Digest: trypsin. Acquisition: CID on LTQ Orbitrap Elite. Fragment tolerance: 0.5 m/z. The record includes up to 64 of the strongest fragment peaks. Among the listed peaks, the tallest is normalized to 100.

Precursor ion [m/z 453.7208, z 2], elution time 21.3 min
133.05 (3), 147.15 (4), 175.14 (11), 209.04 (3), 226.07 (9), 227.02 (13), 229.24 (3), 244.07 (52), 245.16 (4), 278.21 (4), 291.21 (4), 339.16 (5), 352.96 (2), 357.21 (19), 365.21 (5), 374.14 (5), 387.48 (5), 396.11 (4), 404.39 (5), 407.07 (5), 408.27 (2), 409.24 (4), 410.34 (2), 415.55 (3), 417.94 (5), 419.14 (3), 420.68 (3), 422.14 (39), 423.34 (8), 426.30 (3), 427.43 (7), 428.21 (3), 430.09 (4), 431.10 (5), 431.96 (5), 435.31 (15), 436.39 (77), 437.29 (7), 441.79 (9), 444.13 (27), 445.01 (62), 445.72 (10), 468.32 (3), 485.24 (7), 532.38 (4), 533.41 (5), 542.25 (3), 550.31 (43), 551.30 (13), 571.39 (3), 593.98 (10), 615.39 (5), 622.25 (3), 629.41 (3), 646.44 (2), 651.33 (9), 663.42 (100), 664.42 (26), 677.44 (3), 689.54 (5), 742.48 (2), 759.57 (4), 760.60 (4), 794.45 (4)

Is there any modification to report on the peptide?
No modifications to list.

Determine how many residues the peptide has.
Residue count: 8.

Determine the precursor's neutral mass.
905.427 Da, calculated as (m/z − 1.00728) × 2.

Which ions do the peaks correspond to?
y1 +K = 147.15 | y2 +M = 278.21 | y3 +S = 365.21 | y4 +G = 422.14 | y5 +Q = 550.31 | y6 +L = 663.42 | b2 +DQ = 244.07 | b3 +L = 357.21 | b4 +Q = 485.24 | b5 +G = 542.25 | b6 +S = 629.41 | b2-18 = 226.07 | b2-17 = 227.02 | b3-18 = 339.16 | b4-17 = 468.32 | p-18^2 = 445.01 | y4 isotope = 423.34 | y5 isotope = 551.30 | y6 isotope = 664.42

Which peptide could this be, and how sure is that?
DQLQGSMK - near certain

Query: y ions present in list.
y1, y2, y3, y4, y5 and y6.

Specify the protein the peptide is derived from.
Sporulation membrane protein SpoIIIJ (oxaA1, A0AAX3GZL0), residues 162 to 169 (not unique: other genes encoding it, 1).

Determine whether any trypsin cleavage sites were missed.
The peptide contains none.